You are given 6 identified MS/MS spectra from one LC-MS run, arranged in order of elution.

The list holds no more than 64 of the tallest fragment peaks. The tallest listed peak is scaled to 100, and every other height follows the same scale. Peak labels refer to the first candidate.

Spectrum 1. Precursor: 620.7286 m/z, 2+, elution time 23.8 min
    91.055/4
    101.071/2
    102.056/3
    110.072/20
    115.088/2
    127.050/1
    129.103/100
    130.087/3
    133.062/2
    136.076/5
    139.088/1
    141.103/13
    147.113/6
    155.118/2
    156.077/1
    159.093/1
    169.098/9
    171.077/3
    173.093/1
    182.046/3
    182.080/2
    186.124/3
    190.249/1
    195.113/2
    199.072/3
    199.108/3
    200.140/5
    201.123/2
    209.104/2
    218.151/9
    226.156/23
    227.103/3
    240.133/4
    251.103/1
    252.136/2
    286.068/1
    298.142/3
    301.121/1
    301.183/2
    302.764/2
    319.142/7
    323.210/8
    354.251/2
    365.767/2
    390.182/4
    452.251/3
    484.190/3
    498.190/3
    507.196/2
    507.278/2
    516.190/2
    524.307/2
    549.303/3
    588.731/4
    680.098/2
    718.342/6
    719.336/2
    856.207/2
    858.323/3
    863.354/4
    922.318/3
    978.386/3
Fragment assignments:
ion	m/z
imm H	110.072
imm Y	136.076
y1	182.080
b2-CH4SO	199.072
y2	319.142
y3	390.182
p-CH4SO 2+	588.731
y7	863.354
b8	922.318
y8	978.386
First choice: DM[+15.9949]DDKDDAHY
Reliability: 90%
Calculated mass: 1239.4350 Da | Mass error: +6.2 ppm | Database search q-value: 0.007 | From protein: GTP-binding protein 4 (GTPBP4, Q9BZE4) | Protein's organism: Homo sapiens | Residues whose order the peaks leave open: D1-M2, D4-D7

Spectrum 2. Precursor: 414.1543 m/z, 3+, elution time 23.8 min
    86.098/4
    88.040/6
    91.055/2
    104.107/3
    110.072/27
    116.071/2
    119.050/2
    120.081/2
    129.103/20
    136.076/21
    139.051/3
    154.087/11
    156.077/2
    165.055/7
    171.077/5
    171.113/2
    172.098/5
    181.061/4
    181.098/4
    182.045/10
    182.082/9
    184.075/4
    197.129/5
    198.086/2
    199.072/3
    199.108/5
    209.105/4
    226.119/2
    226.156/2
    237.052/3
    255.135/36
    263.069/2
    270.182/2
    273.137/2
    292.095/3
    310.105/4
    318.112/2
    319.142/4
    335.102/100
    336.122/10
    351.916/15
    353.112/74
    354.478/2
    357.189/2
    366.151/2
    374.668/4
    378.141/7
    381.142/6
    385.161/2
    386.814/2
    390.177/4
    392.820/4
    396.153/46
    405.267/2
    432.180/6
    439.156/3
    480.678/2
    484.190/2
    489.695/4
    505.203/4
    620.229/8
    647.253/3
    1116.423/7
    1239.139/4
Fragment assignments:
ion	m/z
a1	88.040
imm H	110.072
imm Y	136.076
y1	182.082
b2-CH4SO	199.072
b2	263.069
y2	319.142
y6-NH3 2+	366.151
y6 2+	374.668
y3	390.177
p-CH4SO 3+	392.820
y7 2+	432.180
y8 2+	489.695
y4	505.203
y5	620.229
First choice: DM[+15.9949]DDKDDAHY
Reliability: 99%
Calculated mass: 1239.4350 Da | Mass error: +4.9 ppm | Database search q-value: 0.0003 | From protein: GTP-binding protein 4 (GTPBP4, Q9BZE4) | Protein's organism: Homo sapiens | Residues whose order the peaks leave open: D1-M2

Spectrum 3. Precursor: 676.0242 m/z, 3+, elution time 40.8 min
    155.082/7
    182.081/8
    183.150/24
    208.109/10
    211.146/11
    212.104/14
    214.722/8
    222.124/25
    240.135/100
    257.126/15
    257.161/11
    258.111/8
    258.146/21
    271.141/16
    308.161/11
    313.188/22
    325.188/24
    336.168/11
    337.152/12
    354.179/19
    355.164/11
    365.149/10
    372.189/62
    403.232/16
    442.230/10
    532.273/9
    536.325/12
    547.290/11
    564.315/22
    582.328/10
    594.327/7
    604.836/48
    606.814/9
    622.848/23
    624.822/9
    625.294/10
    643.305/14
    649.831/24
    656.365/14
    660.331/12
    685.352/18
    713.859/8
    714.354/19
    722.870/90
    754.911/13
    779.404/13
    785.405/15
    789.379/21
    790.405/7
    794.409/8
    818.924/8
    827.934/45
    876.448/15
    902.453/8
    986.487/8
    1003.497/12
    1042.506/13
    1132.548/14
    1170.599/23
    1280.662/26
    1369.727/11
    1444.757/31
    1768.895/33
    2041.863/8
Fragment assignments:
ion	m/z
int PL-CO	183.150
int PL	211.146
int NP	212.104
b2-H2O	240.135
y3-H2O	257.126
int KQ	257.161
y3-NH3	258.111
b2	258.146
int PSK	313.188
int NPL	325.188
b3-H2O	354.179
b3-NH3	355.164
b3	372.189
y4	403.232
int PSKE	442.230
y5	532.273
b5-H2O	564.315
b5	582.328
y6-NH3	643.305
int PSKETI	656.365
y6	660.331
y13-H2O 2+	713.859
y13-NH3 2+	714.354
y13 2+	722.870
y14 2+	779.404
y7	789.379
y15-H2O 2+	818.924
y15 2+	827.934
b15 2+	876.448
y8	902.453
y9-NH3	986.487
y9	1003.497
y10	1132.548
y16	1768.895
First choice: EKNPLPSKETIEQEKQAG
Reliability: 99%
Calculated mass: 2025.0378 Da | Mass error: +6.4 ppm | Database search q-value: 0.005 | From protein: Thymosin beta-4 (TMSB4X, P62328) | Protein's organism: Homo sapiens | Residues whose order the peaks leave open: E1-K2, P6-K8, Q16-G18

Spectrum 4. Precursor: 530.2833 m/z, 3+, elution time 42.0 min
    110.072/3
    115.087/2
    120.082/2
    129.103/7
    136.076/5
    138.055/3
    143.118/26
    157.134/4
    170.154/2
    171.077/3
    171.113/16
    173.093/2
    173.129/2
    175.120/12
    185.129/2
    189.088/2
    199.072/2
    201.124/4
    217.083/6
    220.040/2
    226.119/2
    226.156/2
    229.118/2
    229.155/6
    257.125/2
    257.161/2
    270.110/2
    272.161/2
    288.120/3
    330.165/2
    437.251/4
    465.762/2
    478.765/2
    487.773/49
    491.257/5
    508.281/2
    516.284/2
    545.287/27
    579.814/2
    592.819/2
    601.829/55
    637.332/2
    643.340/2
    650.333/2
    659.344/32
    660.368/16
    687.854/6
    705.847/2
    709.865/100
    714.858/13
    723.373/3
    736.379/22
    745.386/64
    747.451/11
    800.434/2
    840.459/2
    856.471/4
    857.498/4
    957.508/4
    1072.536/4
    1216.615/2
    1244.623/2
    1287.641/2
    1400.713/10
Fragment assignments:
ion	m/z
a2	143.118
int ST-H2O	171.077
b2	171.113
int AT	173.093
int TV-CO	173.129
y1	175.120
int ST	189.088
int TD-H2O	199.072
int TV	201.124
int TD	217.083
int DL	229.118
y2-NH3	257.161
int ATD-H2O	270.110
b3	272.161
int ATD	288.120
int TDL	330.165
y8 2+	437.251
y9-H2O 2+	478.765
y9 2+	487.773
y10 2+	545.287
y11-H2O 2+	592.819
y11 2+	601.829
y6-NH3	643.340
y12-H2O 2+	650.333
y12 2+	659.344
y6	660.368
y13 2+	709.865
y14-H2O 2+	736.379
y14 2+	745.386
y8-NH3	856.471
y9-NH3	957.508
y10-NH3	1072.536
y13-H2O	1400.713
First choice: VATDLDTGRPSTTVR
Reliability: 99%
Calculated mass: 1587.8216 Da | Mass error: +4.0 ppm | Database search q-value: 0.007 | From protein: Desmoglein-1 (DSG1, Q02413) | Protein's organism: Homo sapiens | Residues whose order the peaks leave open: G8-R9, P10-V14

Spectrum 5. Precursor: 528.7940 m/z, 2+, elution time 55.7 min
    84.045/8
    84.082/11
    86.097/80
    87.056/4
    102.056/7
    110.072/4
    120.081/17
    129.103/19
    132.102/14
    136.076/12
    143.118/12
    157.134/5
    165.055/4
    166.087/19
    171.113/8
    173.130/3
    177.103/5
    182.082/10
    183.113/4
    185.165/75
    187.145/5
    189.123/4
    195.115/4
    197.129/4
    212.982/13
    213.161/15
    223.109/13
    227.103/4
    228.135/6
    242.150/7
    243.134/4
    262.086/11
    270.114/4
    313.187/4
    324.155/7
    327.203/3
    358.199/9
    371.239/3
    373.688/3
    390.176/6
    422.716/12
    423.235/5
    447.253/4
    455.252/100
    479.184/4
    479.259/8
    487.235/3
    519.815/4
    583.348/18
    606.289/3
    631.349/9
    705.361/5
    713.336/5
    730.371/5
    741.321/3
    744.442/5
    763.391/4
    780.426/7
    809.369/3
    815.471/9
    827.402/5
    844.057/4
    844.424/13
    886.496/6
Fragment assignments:
ion	m/z
imm E-H2O	84.045
imm K-NH3	84.082
imm L/I	86.097
imm N	87.056
imm E	102.056
y1	132.102
a2	185.165
int PP	195.115
b2	213.161
int PE	227.103
int LN	228.135
y2-H2O	243.134
int NM[+15.9949]	262.086
int PPE	324.155
b3	327.203
y3	358.199
y7 2+	422.716
y4	455.252
y8 2+	479.259
int NM[+15.9949]KP	487.235
y5	583.348
y7-CH4SO	780.426
y7-NH3	827.402
y7	844.424
First choice: VLNM[+15.9949]KPPEI
Reliability: 98%
Calculated mass: 1055.5685 Da | Mass error: +4.7 ppm | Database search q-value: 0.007 | From protein: Structural maintenance of chromosomes protein 2 (SMC2, O95347) | Protein's organism: Homo sapiens | Residues whose order the peaks leave open: P7-E8

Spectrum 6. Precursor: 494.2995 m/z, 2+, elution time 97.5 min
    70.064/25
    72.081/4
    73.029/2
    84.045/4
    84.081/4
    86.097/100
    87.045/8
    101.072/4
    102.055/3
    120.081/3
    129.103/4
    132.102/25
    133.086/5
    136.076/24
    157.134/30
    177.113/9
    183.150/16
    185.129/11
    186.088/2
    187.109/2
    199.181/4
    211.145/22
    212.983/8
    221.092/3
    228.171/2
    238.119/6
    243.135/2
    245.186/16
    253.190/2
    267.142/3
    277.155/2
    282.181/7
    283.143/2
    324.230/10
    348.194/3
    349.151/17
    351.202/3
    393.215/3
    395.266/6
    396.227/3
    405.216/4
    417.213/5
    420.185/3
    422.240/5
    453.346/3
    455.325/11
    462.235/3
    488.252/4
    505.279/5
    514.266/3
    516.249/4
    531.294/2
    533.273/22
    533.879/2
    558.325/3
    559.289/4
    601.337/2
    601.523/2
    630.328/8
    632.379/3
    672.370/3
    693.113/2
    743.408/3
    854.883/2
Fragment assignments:
ion	m/z
imm P	70.064
imm Q-NH3	84.045
imm L/I	86.097
imm Q	101.072
y1	132.102
imm Y	136.076
a2	157.134
int PL-CO	183.150
b2	185.129
int GQ	186.088
int PL	211.145
int YG	221.092
y2	245.186
int LY	277.155
int GQP	283.143
int PLL	324.230
b3	348.194
int YGQ	349.151
int GQPL	396.227
b4	405.216
y4	455.325
int LYGQ	462.235
a5	505.279
b5-NH3	516.249
b5	533.273
b6	630.328
b7	743.408
First choice: ALYGQPLLL
Reliability: 95%
Calculated mass: 986.5801 Da | Mass error: +4.4 ppm | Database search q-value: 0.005 | From protein: Ubiquitin carboxyl-terminal hydrolase 4 (USP4, Q13107) | Protein's organism: Homo sapiens | Residues whose order the peaks leave open: A1-L2

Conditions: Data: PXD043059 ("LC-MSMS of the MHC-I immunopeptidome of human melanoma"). This one is from Homo sapiens. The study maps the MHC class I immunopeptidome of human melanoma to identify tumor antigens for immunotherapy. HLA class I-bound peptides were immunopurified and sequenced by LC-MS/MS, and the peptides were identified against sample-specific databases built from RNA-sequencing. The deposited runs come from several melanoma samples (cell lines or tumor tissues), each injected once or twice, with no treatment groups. Tissue or cell lysis in CHAPS buffer, MHC I immunoprecipitation with W6/32 antibody beads, acid elution, C18 stage-tip peptide isolation; nanoLC-MS/MS on Orbitrap (Q Exactive HF / HF-X), positive mode, data-dependent acquisition. Experimental condition: extract: MHC class I immunoprecipitated peptides. A protease was not used on the sample before the peptides were measured.